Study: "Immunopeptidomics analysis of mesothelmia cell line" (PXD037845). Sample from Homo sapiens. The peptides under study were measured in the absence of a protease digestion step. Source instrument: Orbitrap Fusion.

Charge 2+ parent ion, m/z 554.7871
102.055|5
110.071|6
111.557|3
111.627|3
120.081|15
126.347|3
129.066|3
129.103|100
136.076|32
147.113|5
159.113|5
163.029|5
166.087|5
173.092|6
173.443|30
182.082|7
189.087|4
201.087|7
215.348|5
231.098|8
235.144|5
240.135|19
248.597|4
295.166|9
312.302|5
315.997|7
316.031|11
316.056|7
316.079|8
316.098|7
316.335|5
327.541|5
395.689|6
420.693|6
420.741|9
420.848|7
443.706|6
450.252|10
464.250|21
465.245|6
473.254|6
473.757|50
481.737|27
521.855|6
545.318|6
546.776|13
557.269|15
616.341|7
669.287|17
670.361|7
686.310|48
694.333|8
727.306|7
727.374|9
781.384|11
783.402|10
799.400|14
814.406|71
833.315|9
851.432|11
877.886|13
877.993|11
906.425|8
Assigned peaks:
- y1, 182.082
- y2, 295.166
- y7, 851.432
- b5, 557.269
- b6, 686.310
- b7, 814.406
- b8^2, 464.250
- y8-18^2, 481.737
- b2-18, 240.135
- b6-17, 669.287
- immonium E, 102.055
- immonium Y, 136.076
Match: KEGNQEKIY - very high, 99%
Modifications: none; Theoretical neutral mass: 1107.5560 Da; Share of listed intensity explained: 35%; Cleavages seen: 5 of 8; Source protein: Corrinoid adenosyltransferase MMAB (MMAB, Q96EY8); Residues: 230-238; Organism: Homo sapiens; Residues the ladder does not order: K1-E2, G3-Q5